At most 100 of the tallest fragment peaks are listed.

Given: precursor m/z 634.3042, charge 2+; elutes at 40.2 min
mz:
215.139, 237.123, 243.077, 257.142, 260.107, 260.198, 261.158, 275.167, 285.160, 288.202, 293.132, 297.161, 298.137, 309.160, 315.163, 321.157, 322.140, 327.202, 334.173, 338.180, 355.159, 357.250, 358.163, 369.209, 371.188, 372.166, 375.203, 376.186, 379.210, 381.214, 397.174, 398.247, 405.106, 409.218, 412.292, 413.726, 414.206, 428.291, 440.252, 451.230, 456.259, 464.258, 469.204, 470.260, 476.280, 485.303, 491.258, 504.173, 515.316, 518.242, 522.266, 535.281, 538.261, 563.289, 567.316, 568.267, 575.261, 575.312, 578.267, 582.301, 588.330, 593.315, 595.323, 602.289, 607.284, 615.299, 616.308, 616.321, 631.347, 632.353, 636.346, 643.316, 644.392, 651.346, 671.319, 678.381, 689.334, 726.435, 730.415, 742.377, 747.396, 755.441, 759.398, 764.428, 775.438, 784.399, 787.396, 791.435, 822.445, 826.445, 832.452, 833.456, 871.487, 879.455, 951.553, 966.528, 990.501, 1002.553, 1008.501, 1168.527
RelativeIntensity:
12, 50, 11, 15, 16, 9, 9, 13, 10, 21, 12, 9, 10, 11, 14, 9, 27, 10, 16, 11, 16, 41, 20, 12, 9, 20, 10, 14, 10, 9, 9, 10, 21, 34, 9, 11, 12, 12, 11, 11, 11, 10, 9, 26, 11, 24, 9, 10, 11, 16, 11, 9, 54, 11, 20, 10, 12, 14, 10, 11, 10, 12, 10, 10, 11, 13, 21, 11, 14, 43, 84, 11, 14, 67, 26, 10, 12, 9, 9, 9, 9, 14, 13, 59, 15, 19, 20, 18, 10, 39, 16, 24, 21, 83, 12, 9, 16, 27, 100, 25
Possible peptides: {"VC(+57.02)EDIIEAYR": "secure"}
PTMs: carbamidomethylation on C2
Molecular formula: C54H86N14O19S
Monoisotopic mass: 1266.5914 Da
Order not fixed by the main ion series: Y9-R10
Annotation:
338.180  y2
409.218  y3
538.261  y4
651.346  y5
764.428  y6
879.455  y7
1008.501  y8
1168.527  y9
260.107  b2
504.173  b4
321.157  y2-17
747.396  y6-17
358.163  int(EDI)
405.106  int(C(+57.02)ED)

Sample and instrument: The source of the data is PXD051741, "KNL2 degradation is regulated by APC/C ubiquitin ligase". The specimen is from Arabidopsis thaliana. Sample details: extract: IgG bead affinity purification, in-gel tryptic digest. Digestion was done with trypsin. MS used: maXis.